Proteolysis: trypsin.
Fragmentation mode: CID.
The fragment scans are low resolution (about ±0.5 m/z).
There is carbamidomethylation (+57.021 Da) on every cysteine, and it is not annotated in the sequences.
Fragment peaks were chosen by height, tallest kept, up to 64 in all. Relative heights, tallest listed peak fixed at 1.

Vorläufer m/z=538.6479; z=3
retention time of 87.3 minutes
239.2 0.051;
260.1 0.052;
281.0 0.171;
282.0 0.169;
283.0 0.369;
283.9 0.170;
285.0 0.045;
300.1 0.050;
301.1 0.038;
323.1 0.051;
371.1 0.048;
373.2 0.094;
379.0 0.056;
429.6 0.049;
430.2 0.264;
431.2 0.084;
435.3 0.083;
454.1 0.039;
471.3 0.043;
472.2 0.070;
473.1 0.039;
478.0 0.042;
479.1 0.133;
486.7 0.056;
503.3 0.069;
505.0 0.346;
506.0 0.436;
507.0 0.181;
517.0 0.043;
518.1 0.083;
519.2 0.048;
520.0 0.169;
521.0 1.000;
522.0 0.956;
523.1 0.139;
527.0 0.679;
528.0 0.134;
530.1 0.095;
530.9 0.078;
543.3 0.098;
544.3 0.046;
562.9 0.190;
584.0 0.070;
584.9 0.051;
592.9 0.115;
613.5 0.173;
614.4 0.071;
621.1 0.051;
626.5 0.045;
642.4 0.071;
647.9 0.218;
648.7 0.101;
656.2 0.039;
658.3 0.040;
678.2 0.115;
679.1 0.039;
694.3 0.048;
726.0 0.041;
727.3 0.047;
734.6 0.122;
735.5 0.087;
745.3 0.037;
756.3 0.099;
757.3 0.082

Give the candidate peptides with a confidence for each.
EGMATLAALNVLGIIK (confidence 0.99)

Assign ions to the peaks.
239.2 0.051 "n/a";
260.1 0.052 "y2";
281.0 0.171 "n/a";
282.0 0.169 "n/a";
283.0 0.369 "n/a";
283.9 0.170 "n/a";
285.0 0.045 "n/a";
300.1 0.050 "n/a";
301.1 0.038 "n/a";
323.1 0.051 "n/a";
371.1 0.048 "n/a";
373.2 0.094 "y3";
379.0 0.056 "n/a";
429.6 0.049 "n/a";
430.2 0.264 "y4";
431.2 0.084 "y4 isotope";
435.3 0.083 "y8^2+";
454.1 0.039 "n/a";
471.3 0.043 "n/a";
472.2 0.070 "n/a";
473.1 0.039 "n/a";
478.0 0.042 "n/a";
479.1 0.133 "n/a";
486.7 0.056 "n/a";
503.3 0.069 "n/a";
505.0 0.346 "n/a";
506.0 0.436 "y10^2+";
507.0 0.181 "n/a";
517.0 0.043 "n/a";
518.1 0.083 "n/a";
519.2 0.048 "n/a";
520.0 0.169 "n/a";
521.0 1.000 "n/a";
522.0 0.956 "n/a";
523.1 0.139 "n/a";
527.0 0.679 "n/a";
528.0 0.134 "n/a";
530.1 0.095 "n/a";
530.9 0.078 "n/a";
543.3 0.098 "y5";
544.3 0.046 "y5 isotope";
562.9 0.190 "y11^2+";
584.0 0.070 "n/a";
584.9 0.051 "n/a";
592.9 0.115 "b12^2+";
613.5 0.173 "y12^2+";
614.4 0.071 "n/a";
621.1 0.051 "n/a";
626.5 0.045 "n/a";
642.4 0.071 "y6";
647.9 0.218 "n/a";
648.7 0.101 "n/a";
656.2 0.039 "b7-18";
658.3 0.040 "n/a";
678.2 0.115 "b14^2+";
679.1 0.039 "n/a";
694.3 0.048 "n/a";
726.0 0.041 "n/a";
727.3 0.047 "n/a";
734.6 0.122 "n/a";
735.5 0.087 "n/a";
745.3 0.037 "b8";
756.3 0.099 "y7";
757.3 0.082 "n/a"

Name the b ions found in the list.
b8, b12 and b14.

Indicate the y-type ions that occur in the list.
y2, y3, y4, y5, y6, y7, y8, y10, y11 and y12.

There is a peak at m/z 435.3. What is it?
m/z 435.3 = y8^2+; the last 8 residues (LNVLGIIK), charge 2+.